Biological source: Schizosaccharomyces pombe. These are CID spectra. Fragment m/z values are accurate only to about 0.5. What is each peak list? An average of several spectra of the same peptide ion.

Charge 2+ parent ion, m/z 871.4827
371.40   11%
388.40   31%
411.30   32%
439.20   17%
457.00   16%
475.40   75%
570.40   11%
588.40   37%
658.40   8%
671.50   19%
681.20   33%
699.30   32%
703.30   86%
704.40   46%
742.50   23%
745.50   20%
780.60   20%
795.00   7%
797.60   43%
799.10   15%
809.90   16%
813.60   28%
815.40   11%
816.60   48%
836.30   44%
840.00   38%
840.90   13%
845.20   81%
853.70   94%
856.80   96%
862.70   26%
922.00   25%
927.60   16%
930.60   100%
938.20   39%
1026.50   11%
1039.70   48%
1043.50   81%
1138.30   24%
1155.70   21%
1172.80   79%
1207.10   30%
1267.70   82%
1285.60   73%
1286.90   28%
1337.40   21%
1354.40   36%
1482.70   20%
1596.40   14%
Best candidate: ELDVLELNLDISQLK - 0.99
Modified residues: none
Elemental formula: C77H132N18O27
Theoretical neutral mass: 1740.9509 Da
Matched intensity: 53%
Protein: Intermembrane lipid transfer protein vps1302 (vps1302, O42926)
Peak identities: 371.40 -> y3-NH3; 388.40 -> y3; 439.20 -> b4-H2O; 457.00 -> y8-H2O++ or b4; 475.40 -> y4; 570.40 -> b5; 588.40 -> y5; 671.50 -> a6; 699.30 -> b6; 703.30 -> y6; 704.40 -> y6 isotope; 816.60 -> y7; 862.70 -> parent-H2O++; 930.60 -> y8; 1026.50 -> y9-NH3; 1039.70 -> b9; 1043.50 -> y9; 1155.70 -> y10-NH3; 1172.80 -> y10; 1267.70 -> b11; 1285.60 -> y11; 1482.70 -> b13